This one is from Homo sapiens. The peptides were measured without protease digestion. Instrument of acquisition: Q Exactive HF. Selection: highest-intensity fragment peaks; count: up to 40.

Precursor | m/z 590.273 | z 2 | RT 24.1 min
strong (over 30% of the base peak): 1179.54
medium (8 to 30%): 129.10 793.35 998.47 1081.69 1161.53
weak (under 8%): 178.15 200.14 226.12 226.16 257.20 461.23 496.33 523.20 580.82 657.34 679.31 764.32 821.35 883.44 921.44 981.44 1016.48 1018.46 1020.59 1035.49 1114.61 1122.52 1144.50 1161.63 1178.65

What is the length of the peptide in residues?
Its length is 10 residues.

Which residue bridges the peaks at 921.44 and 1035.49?
The gap amounts to 114.05; the matching residue is asparagine (N) at residue mass 114.04.

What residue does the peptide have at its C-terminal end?
Y (tyrosine).

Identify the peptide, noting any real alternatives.
GSNKNRPEDY
Chance of being right: 0.99
Could also be: -

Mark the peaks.
1179.54 (precursor); 998.47 (b9); 793.35 (y6); 1035.49 (y8); 883.44 (b8); 921.44 (y7); 1122.52 (y9); 981.44 (b9-NH3); 657.34 (b6); 679.31 (y5); 523.20 (y4); 1018.46 (y8-NH3); 461.23 (y7(2+))

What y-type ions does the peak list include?
y4, y5, y6, y7, y8 and y9.

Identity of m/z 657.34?
The peak at m/z 657.34 is the ion b6, which here means the first 6 residues (GSNKNR), charge 1+.